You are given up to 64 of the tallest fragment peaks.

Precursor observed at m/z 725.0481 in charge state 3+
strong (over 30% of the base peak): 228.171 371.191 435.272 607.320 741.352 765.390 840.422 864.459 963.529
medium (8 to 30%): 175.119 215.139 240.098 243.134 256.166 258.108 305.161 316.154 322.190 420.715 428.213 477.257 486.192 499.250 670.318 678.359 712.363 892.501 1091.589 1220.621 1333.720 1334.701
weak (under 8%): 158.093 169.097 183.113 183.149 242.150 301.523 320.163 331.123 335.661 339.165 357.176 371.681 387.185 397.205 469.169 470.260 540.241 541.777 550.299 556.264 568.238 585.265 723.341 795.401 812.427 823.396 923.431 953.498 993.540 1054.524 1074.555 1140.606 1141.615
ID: (cam)-VVDGAGNAVLEQVVSAGDIFR
Estimated confidence: likely
Labelled peaks: y1-NH3 at 158.093, y1 at 175.119, internal LE-CO at 215.139, a2 at 228.171, internal EQ-H2O at 240.098, internal LE at 243.134, b2 at 256.166, internal EQ at 258.108, y2-NH3 at 305.161, y2 at 322.190, internal SAGD at 331.123, internal EQV-H2O at 339.165, internal EQV at 357.176, b3 at 371.191, b4 at 428.213, y3 at 435.272, internal VLEQ at 470.260, b5 at 499.250, y4 at 550.299, y5 at 607.320, b7 at 670.318, y6 at 678.359, b8-H2O at 723.341, b8 at 741.352, y7 at 765.390, a9 at 812.427, b9-NH3 at 823.396, b9 at 840.422, y8 at 864.459, b10 at 953.498, y9 at 963.529, y10-NH3 at 1074.555, y10 at 1091.589, y11 at 1220.621, y12 at 1333.720

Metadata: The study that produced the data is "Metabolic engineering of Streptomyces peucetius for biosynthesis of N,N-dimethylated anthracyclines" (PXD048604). The sample was prepared from Streptomyces peucetius subsp. caesius. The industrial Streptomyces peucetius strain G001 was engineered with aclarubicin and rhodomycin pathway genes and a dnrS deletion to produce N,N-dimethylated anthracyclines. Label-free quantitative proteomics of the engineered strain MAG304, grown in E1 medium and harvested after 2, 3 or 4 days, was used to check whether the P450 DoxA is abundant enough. Peptides were produced with trypsin as the protease. Instrument: Q Exactive HF; fragmentation: HCD.